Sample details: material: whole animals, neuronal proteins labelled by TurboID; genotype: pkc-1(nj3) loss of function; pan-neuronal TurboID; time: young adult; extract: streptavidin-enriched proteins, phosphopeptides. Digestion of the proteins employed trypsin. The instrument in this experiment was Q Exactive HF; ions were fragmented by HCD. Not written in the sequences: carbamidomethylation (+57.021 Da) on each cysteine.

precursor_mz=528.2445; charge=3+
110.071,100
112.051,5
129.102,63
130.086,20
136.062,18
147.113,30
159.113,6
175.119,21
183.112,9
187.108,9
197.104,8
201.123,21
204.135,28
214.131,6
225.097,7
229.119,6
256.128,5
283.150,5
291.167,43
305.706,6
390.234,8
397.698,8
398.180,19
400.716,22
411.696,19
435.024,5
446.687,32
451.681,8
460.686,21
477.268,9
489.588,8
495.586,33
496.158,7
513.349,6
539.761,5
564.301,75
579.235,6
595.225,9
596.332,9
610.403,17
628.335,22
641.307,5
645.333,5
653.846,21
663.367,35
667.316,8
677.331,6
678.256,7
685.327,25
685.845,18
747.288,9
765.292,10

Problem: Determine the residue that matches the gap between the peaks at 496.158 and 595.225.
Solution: The spacing of 99.067 matches valine (V), whose residue mass is 99.068.

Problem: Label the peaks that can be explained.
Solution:
y1	147.11
y2	204.14
y3	291.17
y4	390.23
y5	477.27
y6	564.30
y7	663.37
y8++	400.72
b2	214.13
b4	496.16
b5	595.23
b8++	460.69
y1-H2O	129.10
y1-NH3	130.09
y2-NH3	187.11
b2-NH3	197.10
b3-H3PO4	283.15
b4-H3PO4	398.18
b6-H2O	678.26
b7-H3PO4	685.33
b7-H2O	765.29
b8-H3PO4++	411.70
b8-H2O++	451.68
parent-H3PO4+++	495.59
int. VT-H2O	183.11
int. VT	201.12
int. SH	225.10
imm H	110.07

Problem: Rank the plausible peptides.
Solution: RGS(ph)DVTSHVSSVSGK - 99%

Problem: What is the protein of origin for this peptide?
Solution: Protein kinase domain-containing protein (CELE_M03C11.1, Q21483), residues 6 to 20.

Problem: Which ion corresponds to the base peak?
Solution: It is imm H at m/z 110.071: the immonium ion of histidine.